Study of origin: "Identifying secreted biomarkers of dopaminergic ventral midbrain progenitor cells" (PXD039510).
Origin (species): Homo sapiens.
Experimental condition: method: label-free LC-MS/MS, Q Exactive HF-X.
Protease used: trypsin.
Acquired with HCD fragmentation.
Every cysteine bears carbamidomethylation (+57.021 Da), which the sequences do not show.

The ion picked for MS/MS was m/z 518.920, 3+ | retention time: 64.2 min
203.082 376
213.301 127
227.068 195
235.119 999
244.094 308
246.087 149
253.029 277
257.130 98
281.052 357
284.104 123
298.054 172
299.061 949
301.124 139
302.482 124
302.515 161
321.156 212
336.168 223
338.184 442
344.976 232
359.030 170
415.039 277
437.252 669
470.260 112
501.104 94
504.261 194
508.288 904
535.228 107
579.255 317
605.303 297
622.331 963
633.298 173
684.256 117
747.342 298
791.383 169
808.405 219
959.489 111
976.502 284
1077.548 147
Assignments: 338.184: y(2) +YR, 437.252: y(3) +V, 508.288: y(4) +A, 622.331: y(5) +N, 808.405: y(6) +W, 976.502: y(8) +PA, 1077.548: y(9) +T, 244.094: b(2) +DQ, 579.255: b(5) +PHT, 747.342: b(7) +PA, 321.156: y(2)-NH3, 605.303: y(5)-NH3, 791.383: y(6)-NH3, 227.068: b(2)-NH3, 235.119: int PH, 336.168: int PHT, 504.261: int PHTPA
Candidate sequences:
  DQPHTPAWNAVYR: near certain
Formula: C70H99N21O20
Bonds covered: 8 of 12
From protein: Cadherin-2 (CDH2, P19022)
Taxon: Homo sapiens
Residues whose order the peaks leave open: D1-Q2, P3-H4, P6-A7, Y12-R13